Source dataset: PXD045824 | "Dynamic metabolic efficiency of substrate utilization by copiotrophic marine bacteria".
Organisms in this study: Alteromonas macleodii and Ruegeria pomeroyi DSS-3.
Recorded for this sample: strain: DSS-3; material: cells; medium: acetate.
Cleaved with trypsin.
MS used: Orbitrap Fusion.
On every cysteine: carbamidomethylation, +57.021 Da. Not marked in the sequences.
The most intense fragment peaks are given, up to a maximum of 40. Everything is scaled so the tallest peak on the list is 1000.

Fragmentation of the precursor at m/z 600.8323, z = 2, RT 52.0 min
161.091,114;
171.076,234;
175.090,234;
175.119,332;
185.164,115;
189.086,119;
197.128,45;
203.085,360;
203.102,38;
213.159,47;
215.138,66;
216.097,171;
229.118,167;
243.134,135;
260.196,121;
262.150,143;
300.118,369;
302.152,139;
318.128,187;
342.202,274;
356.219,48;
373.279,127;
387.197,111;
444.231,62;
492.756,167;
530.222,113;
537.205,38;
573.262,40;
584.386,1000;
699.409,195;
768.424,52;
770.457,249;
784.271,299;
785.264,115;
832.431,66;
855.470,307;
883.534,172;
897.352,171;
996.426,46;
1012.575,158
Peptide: STELADPALKR, probability 99%
PTMs: none
Elemental formula: C51H89N15O18
Monoisotopic mass: 1199.6510 Da
Error: -0.8 ppm
Matched intensity: 48%
Backbone bonds with an ion: 6 of 10
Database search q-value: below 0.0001
Protein match: Peptidase, M48 family (SPO2517, Q5LQH3)
Position in protein: 33-43
Taxon: Ruegeria pomeroyi
Neutral mass: 1199.650 Da
Fragment annotation:
* 584.386 = y5
* 300.118 = b3-H2O
* 175.119 = y1
* 770.457 = y7
* 171.076 = b2-H2O
* 699.409 = y6
* 318.128 = b3
* 883.534 = y8
* 1012.575 = y9
* 243.134 = internal-EL
* 189.086 = b2
* 161.091 = a2
* 215.138 = internal-EL-CO
Likely interfering peptide: AMVISCCDSR [z=2] - b2 203.085, y2 262.150, b3 302.152, y4 537.205, y6 784.271, y7 897.352, y8 996.426